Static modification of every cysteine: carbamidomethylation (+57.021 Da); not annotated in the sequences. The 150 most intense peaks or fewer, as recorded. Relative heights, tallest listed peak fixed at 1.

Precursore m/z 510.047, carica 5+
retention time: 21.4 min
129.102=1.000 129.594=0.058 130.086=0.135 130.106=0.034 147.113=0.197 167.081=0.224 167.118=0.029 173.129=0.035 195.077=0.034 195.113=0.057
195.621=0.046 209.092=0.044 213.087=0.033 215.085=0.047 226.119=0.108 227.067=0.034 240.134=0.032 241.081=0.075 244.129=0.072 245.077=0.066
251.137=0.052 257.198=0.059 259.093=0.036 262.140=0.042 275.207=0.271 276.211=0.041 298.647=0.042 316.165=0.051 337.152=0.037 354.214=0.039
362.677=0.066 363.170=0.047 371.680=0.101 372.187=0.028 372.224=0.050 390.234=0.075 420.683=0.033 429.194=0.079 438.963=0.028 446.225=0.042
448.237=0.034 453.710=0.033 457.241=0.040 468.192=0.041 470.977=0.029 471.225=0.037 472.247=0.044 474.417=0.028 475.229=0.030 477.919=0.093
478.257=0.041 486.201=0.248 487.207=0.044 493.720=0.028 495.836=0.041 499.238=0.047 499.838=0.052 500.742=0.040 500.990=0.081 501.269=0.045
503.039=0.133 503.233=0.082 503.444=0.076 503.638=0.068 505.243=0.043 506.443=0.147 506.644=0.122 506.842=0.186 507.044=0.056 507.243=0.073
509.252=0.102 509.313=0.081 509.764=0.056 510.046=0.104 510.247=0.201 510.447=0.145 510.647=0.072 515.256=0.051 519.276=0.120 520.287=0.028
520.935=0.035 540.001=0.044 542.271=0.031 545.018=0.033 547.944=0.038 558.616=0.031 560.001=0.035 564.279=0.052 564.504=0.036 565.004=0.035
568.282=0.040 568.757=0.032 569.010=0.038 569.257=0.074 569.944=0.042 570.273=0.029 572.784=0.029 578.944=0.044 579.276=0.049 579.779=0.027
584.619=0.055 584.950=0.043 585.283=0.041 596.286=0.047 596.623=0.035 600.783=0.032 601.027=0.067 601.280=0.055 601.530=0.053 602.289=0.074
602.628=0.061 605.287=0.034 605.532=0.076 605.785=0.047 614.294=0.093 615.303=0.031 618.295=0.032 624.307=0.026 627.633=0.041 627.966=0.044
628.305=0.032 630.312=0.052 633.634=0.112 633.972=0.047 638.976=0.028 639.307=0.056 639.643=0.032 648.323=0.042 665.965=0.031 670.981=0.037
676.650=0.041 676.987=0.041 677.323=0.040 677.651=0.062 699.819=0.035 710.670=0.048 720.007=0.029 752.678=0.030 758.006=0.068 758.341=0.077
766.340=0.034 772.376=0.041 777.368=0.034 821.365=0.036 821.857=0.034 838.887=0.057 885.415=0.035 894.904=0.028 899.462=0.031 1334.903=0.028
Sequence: (pyro)-QMKDKQDEEQRLKEEEEDKK
Estimated confidence: 0.99
Could also be: none
Molecular formula: C104H172N30O42S
Calculated monoisotopic mass: 2545.1966 Da
Intensity explained: 53%
Source protein: Calreticulin (CALR, P27797)
Species: Homo sapiens
Observed mass: 2545.199 Da
Stretches of unproven order: Q1-D4, Q10-K13
Annotation: 129.102: y1-18; 275.207: y2; 486.201: b4; 510.247: p^5+ isotope; 147.113: y1; 506.842: p-17^5+ isotope; 506.443: p-18^5+; 510.447: p^5+ 2nd isotope; 130.086: y1-17; 506.644: p-17^5+; 519.276: y4; 633.634: b15^3+; 510.046: p^5+; 371.680: b6^2+; 614.294: b5; 477.919: y11^3+; 429.194: b7^2+; 758.341: b18^3+ isotope; 390.234: y3; 602.289: y14^3+; 507.243: p-17^5+ 3rd isotope; 510.647: p^5+ 3rd isotope; 758.006: b18^3+; 362.677: b6-18^2+; 602.628: y14^3+ isotope; 257.198: y2-18; 129.594: y2-17^2+; 507.044: p-17^5+ 2nd isotope; 251.137: y4-18^2+; 630.312: y5-18; 372.224: y3-18; 215.085: a2; 363.170: b6-17^2+; 596.286: b5-18; 633.972: b15^3+ isotope; 195.621: y3^2+; 501.269: y4-18; 487.207: b4 isotope; 298.647: b5-18^2+; 648.323: y5; 468.192: b4-18; 676.650: b16^3+; 276.211: y2 isotope; 478.257: y11^3+ isotope; 676.987: b16^3+ isotope; 772.376: y12-17^2+; 677.323: b16^3+ 2nd isotope; 520.935: y12^3+; 777.368: y6; 130.106: y1-18 isotope; 453.710: y7^2+; 420.683: b7-17^2+; 493.720: b8^2+; 372.187: int DKQ

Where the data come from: Sampled organism(s): Homo sapiens. Recorded for this sample: clinical group: histologically normal; time: fetal; material: heart; extract: basic reversed-phase peptide fractionation; method: basic reversed-phase fractionation, LTQ Orbitrap Elite; fraction: 20. The digestion used trypsin. Precursor fragmentation: HCD.